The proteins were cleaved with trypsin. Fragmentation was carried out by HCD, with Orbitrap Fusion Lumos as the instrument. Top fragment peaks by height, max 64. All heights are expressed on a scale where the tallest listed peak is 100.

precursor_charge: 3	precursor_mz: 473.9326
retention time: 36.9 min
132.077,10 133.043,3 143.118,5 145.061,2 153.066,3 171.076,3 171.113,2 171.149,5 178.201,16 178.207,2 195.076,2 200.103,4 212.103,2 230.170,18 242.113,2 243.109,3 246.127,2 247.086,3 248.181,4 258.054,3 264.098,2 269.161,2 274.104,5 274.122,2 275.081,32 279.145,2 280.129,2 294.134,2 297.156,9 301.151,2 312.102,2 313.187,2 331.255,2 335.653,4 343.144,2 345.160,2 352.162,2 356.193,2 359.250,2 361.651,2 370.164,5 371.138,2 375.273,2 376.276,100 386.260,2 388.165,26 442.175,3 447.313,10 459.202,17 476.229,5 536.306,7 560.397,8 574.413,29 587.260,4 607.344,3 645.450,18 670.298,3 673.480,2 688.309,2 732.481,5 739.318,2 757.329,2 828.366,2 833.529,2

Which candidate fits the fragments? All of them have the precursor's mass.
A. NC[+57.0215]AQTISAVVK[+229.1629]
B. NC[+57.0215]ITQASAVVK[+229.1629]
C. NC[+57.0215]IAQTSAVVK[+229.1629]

Candidate C.

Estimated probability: 99%
Interpreted peaks: y1+ = 376.276 | y3+ = 574.413 | y4+ = 645.450 | y5+ = 732.481 | y6+ = 833.529 | b2+ = 275.081 | b3+ = 388.165 | b4+ = 459.202 | b5+ = 587.260 | b6+ = 688.309 | y1-NH3+ = 359.250 | b2-NH3+ = 258.054 | b3-NH3+ = 371.138 | b4-NH3+ = 442.175 | b6-H2O+ = 670.298 | b7-H2O+ = 757.329 | b8-H2O+ = 828.366 | a2+ = 247.086 | int AV-CO = 143.118 | int AV = 171.113 | int AQ = 200.103 | int C[+57.0215]I-CO = 246.127 | int C[+57.0215]I = 274.122 | int AQT = 301.151 | int IAQ = 313.187 | int C[+57.0215]IA = 345.160 | C(cam) immonium = 133.043 | tag ion = 230.170